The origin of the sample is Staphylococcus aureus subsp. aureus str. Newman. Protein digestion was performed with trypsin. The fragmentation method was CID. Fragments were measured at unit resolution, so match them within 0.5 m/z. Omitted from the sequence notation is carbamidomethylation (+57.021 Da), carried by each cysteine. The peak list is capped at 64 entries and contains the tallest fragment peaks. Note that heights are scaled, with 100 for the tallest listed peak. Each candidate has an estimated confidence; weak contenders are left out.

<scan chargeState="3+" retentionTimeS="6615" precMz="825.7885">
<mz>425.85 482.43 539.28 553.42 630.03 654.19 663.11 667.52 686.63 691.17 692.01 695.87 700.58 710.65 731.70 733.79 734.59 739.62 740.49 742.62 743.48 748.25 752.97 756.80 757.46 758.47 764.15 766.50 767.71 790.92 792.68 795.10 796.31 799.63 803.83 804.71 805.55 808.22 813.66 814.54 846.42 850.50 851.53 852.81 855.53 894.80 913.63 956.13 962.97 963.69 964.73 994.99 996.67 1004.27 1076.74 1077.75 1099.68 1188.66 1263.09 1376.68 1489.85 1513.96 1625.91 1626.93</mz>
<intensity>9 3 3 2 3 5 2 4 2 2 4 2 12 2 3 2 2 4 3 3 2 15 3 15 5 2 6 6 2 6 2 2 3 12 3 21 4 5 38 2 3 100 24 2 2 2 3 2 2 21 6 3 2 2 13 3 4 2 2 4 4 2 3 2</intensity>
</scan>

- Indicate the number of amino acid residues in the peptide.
  It has 23 residues.

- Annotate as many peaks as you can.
  553.42: y5
850.50: y8
425.85: y8^2
963.69: y9
482.43: y9^2
1076.74: y10
1376.68: y13
539.28: b5
667.52: b6
766.50: b7
913.63: b8
1099.68: b10
700.58: b13^2
756.80: b14^2
1625.91: b15
813.66: b15^2
804.71: b15-H2O^2
851.53: y8 iso1
964.73: y9 iso1
1077.75: y10 iso1
1626.93: b15 iso1

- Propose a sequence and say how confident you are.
  * K(+8.01)IGMTQVFGENGELIPVTVVEAK(+8.01)	0.99

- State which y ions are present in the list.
  y5, y8, y9, y10 and y13.

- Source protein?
  Large ribosomal subunit protein uL3 (rplC, A6QJ92), residues 9 to 31.

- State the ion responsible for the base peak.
  m/z 850.50 represents y8, namely the last 8 residues (PVTVVEAK), charge 1+.

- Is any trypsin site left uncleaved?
  None present.